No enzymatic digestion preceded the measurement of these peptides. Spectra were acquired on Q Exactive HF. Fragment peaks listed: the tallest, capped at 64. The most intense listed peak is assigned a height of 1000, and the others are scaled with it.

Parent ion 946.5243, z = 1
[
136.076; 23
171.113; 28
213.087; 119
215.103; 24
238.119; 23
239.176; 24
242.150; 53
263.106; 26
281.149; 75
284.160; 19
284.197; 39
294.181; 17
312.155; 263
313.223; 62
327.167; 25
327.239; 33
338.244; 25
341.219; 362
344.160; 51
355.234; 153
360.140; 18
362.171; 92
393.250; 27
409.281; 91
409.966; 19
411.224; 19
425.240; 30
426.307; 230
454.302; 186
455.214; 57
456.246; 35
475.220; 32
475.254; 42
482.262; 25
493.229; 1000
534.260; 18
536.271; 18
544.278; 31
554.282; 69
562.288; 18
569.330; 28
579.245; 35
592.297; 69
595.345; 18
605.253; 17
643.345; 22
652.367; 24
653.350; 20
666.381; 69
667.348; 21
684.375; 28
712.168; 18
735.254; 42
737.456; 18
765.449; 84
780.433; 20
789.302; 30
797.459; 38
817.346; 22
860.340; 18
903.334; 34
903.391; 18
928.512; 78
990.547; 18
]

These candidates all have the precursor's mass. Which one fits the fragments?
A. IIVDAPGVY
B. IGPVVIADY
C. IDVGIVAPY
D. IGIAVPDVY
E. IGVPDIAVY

Pick D, IGIAVPDVY. How many b and y ions does each candidate match? 3 for A, 2 for B, 1 for C, 9 for D and 6 for E.

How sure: high, 99%
Fragment assignments:
281.149,y2
493.229,y4
592.297,y5
171.113,b2
284.197,b3
355.234,b4
454.302,b5
666.381,b7
765.449,b8
475.220,y4-H2O
327.239,a4
426.307,a5
737.456,a8
928.512,prec-H2O
213.087,int(PD)
215.103,int(DV)
242.150,int(GIA)
312.155,int(VPD)
341.219,int(GIAV)
411.224,int(VPDV)
136.076,Imm-Y